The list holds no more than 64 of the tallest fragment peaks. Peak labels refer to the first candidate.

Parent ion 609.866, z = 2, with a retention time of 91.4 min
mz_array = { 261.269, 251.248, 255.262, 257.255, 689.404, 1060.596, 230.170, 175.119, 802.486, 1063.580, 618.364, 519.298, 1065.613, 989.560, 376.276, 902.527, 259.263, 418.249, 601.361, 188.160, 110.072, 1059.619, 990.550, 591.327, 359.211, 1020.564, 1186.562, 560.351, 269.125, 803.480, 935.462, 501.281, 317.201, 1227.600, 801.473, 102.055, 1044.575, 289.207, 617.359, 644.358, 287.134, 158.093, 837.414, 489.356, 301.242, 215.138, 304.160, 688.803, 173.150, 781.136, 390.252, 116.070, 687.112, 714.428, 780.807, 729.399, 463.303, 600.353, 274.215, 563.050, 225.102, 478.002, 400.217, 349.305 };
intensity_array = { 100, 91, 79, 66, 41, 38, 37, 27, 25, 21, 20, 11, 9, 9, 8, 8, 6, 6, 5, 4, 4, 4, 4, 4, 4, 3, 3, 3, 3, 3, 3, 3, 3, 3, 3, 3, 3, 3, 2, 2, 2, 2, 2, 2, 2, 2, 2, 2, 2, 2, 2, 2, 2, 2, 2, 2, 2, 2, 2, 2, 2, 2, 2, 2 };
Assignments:
175.119 y1
304.160 y2
601.361 y5
801.473 y7
902.527 y8
317.201 b1
418.249 b2
519.298 b3
618.364 b4
689.404 b5
802.486 b6
158.093 y1-NH3
287.134 y2-NH3
400.217 y3-NH3
501.281 b3-H2O
600.353 b4-H2O
289.207 a1
390.252 a2
102.055 imm E
230.170 intact tag
Top candidate: (tmt)-STTVALIER (very strong)
Backbone bonds with an ion: 8 of 8; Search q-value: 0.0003

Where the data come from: The origin of the sample is Mytilus galloprovincialis. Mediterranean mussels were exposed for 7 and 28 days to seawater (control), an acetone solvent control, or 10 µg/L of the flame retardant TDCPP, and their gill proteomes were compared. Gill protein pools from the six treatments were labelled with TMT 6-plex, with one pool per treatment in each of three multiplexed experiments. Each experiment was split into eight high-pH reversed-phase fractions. Sample details: run type: fraction series; material: gills; mixed conditions: control, solvent control (acetone) and TDCPP 10 µg/L at 7 and 28 days; extract: high pH reversed-phase peptide fraction; fraction: fraction 4. Digestion: trypsin. The instrument used was LTQ Orbitrap Elite.